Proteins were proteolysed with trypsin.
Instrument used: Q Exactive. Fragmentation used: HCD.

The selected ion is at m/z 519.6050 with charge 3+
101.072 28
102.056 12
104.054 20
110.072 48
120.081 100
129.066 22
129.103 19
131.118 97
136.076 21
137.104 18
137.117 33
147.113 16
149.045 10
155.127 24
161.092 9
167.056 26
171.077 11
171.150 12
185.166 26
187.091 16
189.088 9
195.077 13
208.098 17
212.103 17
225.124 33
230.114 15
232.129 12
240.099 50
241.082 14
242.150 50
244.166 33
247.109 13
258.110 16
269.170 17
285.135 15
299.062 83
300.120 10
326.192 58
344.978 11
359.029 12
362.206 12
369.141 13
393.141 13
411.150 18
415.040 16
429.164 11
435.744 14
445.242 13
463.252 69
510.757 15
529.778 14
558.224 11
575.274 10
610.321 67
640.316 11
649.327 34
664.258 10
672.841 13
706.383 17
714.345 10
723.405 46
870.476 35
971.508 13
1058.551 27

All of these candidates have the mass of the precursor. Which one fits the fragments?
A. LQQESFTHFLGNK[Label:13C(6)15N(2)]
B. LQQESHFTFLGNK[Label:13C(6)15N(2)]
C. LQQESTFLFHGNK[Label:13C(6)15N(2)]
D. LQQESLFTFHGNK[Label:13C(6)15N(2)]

Option C: LQQESTFLFHGNK[Label:13C(6)15N(2)].

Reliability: firm, 99%
What each peak is:
  155.13 y1
  269.17 y2
  326.19 y3
  463.25 y4
  232.13 y4 2+
  610.32 y5
  723.41 y6
  362.21 y6 2+
  870.48 y7
  435.74 y7 2+
  1058.55 y9
  529.78 y9 2+
  242.15 b2
  137.12 y1-H2O
  445.24 y4-H2O
  706.38 y6-NH3
  649.33 y11-H2O 2+
  225.12 b2-NH3
  161.09 int ST-CO
  171.08 int ST-H2O
  189.09 int ST
  230.11 int QE-CO
  240.10 int QE-H2O
  258.11 int QE
  285.14 int FH
  101.07 imm(Q)
  102.06 imm(E)
  110.07 imm(H)
  120.08 imm(F)